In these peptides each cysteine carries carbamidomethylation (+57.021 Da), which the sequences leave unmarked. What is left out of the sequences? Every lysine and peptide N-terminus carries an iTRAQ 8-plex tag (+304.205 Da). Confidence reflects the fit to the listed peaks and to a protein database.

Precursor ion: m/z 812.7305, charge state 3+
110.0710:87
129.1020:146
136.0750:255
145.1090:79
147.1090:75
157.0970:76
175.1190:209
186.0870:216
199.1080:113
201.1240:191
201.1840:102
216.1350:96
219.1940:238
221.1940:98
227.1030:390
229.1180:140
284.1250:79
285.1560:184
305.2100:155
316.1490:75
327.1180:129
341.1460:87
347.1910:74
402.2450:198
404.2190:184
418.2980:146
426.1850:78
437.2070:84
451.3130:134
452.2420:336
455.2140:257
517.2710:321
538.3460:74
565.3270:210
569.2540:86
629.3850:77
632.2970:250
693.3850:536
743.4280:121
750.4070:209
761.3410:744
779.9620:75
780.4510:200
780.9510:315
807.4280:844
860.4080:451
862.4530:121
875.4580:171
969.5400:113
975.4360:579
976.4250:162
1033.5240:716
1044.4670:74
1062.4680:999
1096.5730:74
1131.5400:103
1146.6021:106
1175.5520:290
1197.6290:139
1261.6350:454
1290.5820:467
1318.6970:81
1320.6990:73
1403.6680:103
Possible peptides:
  M[+15.9949]LQGGPEIDLSDVEDDNLR [0.99]
Modifications: oxidation on M1
Theoretical neutral mass: 2435.1793 Da
Mass error: -3.9 ppm
Intensity explained: 71%
Protein: Protein kinase domain-containing protein (PHATRDRAFT_45008, B7FV98)
Residues: 426-444
Species: Phaeodactylum tricornutum
Precursor neutral mass: 2435.170 Da
Order not fixed by the main ion series: P6-E7, N17-L18
Fragment annotation:
1062.4680 y9
807.4280 b5
761.3410 y6
1033.5240 b7
975.4360 y8
693.3850 b3
1290.5820 y11
1261.6350 b9
860.4080 y7
227.1030 int PE
452.2420 b1
517.2710 y4
1175.5520 y10
455.2140 int PEID
632.2970 y5
186.0870 int QG
565.3270 b2
175.1190 y1
750.4070 b4
402.2450 y3
201.1240 int LS
305.2100 whole tag
229.1180 int ID
743.4280 b5-CH4SO
199.1080 int PE-CO
1146.6021 b8
1403.6680 y12
341.1460 int GGPE
284.1250 int GPE
316.1490 int DLS
1044.4670 y9-H2O

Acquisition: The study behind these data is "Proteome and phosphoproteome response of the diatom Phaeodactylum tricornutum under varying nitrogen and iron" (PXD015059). The origin of the sample is Phaeodactylum tricornutum. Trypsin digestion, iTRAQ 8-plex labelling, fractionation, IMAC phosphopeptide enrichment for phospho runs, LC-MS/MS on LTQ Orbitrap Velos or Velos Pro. Conditions of this sample: material: cells. Protein cleavage by trypsin. MS instrument: LTQ Orbitrap Velos.